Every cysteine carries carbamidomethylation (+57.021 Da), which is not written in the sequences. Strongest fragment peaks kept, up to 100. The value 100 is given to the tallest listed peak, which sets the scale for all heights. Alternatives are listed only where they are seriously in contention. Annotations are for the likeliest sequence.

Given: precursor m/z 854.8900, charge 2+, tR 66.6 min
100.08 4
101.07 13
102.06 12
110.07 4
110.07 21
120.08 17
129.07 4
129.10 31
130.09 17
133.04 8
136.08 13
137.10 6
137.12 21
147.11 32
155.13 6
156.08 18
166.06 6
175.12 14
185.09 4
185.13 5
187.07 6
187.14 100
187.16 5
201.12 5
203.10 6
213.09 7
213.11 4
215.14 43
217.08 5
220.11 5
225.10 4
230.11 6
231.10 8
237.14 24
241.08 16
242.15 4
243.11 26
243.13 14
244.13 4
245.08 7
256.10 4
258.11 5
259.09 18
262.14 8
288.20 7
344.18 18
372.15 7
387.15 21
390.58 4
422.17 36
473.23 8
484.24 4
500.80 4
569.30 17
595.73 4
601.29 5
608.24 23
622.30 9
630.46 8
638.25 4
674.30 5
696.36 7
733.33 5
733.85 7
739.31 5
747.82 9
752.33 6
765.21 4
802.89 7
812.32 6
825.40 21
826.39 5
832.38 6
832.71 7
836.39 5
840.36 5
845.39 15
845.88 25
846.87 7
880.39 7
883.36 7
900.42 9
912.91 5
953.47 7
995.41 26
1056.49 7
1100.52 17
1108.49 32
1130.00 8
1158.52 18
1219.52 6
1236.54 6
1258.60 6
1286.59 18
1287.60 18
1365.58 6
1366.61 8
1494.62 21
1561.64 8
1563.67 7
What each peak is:
m/z 101.07: Imm-Q
m/z 102.06: Imm-E
m/z 110.07: Imm-H
m/z 156.08: y1+
m/z 187.14: a2+
m/z 215.14: b2+
m/z 225.10: y2-H2O+
m/z 243.11: y2+
m/z 344.18: b3+
m/z 372.15: y3+
m/z 387.15: internal EEQ
m/z 473.23: b4+
m/z 601.29: b5+
m/z 622.30: y5+
m/z 674.30: y11-H2O++
m/z 696.36: b6-H2O+
m/z 733.33: y6-H2O+
m/z 739.31: y12-NH3++
m/z 747.82: y12++
m/z 845.88: parent-H2O++
m/z 880.39: y7+
m/z 995.41: y8+
m/z 1108.49: y9+
m/z 1219.52: y10-NH3+
m/z 1236.54: y10+
m/z 1365.58: y11+
m/z 1494.62: y12+
First choice: TIEEQLDEEHLESH, secure
Modifications: none
Formula: C71H109N19O30
Theoretical neutral mass: 1707.7588 Da
Precursor mass error: +3.9 ppm
Bond coverage: 10 of 13
Source protein: PALM2-AKAP2 fusion protein (PALM2AKAP2, Q9Y2D5)
Protein positions: 480-493
Measured neutral mass: 1707.765 Da
Order not fixed by the main ion series: T1-I2, H10-L11

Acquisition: The sample material stems from Homo sapiens. Sample conditions: material: formalin-fixed paraffin-embedded tumor tissue; clinical group: diffuse large B-cell lymphoma; mixed: patient tumor and super-SILAC cell line standard; extract: tryptic peptides, strong anion exchange fractionation. Fragmentation by HCD.